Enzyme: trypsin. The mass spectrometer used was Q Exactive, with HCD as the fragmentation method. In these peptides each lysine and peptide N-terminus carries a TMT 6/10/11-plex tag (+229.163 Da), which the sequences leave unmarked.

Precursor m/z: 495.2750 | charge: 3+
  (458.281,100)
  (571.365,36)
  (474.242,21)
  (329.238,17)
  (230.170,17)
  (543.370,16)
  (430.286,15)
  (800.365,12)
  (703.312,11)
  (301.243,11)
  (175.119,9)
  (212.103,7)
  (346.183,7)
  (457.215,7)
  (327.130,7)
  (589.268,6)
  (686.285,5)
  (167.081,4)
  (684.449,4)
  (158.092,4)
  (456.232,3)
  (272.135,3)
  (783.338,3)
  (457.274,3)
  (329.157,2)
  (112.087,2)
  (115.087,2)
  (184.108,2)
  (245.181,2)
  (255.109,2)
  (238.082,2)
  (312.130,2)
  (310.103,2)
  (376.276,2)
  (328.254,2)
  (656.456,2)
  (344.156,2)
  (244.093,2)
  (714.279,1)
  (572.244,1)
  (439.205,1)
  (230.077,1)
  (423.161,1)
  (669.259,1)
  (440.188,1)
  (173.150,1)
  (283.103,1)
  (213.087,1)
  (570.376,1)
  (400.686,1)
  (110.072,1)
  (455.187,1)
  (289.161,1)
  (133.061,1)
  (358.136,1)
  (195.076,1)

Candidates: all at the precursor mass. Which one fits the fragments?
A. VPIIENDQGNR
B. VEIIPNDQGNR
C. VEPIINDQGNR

Select B (VEIIPNDQGNR). In terms of matched b and y ions, the counts are 7 for A, 12 for B and 8 for C.

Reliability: 0.99
Peak labels:
y1: 175.119
y2: 289.161
y3: 346.183
y4: 474.242
y5: 589.268
y6: 703.312
y7: 800.365
y7^2+: 400.686
b1: 329.238
b2: 458.281
b3: 571.365
b4: 684.449
y1-17: 158.092
y2-17: 272.135
y3-17: 329.157
y4-18: 456.232
y4-17: 457.215
y5-17: 572.244
y6-17: 686.285
y7-17: 783.338
a1: 301.243
a2: 430.286
a3: 543.370
a4: 656.456
int(PN-28): 184.108
int(PN): 212.103
int(ND): 230.077
int(DQ): 244.093
int(PND): 327.130
int(NDQ): 358.136
int(PNDQ): 455.187
Imm-R-17: 112.087
tag ion: 230.170